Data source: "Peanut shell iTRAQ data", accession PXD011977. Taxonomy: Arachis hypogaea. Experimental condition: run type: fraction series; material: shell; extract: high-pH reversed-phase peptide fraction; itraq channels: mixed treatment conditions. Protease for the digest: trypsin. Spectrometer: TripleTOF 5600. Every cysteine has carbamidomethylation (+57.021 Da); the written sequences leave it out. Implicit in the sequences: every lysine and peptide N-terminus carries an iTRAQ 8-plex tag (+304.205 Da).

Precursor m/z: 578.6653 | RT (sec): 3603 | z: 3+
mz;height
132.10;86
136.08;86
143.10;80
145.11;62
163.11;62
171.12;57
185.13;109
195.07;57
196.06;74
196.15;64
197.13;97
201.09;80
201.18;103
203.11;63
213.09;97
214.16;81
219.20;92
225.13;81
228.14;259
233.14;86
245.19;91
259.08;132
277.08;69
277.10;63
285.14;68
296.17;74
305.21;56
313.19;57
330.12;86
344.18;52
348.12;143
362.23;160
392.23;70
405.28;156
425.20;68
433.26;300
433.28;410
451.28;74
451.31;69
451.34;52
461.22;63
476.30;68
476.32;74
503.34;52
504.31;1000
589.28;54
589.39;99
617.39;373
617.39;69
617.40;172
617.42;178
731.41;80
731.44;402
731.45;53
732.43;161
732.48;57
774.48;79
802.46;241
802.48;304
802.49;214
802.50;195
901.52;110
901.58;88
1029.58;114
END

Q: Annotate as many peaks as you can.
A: 132.10: y1, 245.19: y2, 313.19: internal QIA, 348.12: internal AEM[Oxidation], 362.23: b1, 405.28: a2, 433.28: b2, 476.30: a3, 504.31: b3, 617.39: b4, 731.44: b5, 774.48: a6, 802.48: b6, 1029.58: b8

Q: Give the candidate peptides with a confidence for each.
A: GAALNAVQIAEM[Oxidation]LL 99%

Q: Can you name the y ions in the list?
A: y1 and y2.

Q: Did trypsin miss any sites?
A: Zero.

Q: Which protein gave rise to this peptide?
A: aspartate-semialdehyde dehydrogenase (Ahy_A03g010781, A0A445DNJ6), residues 363 to 376; number of other genes with the same peptide: 1.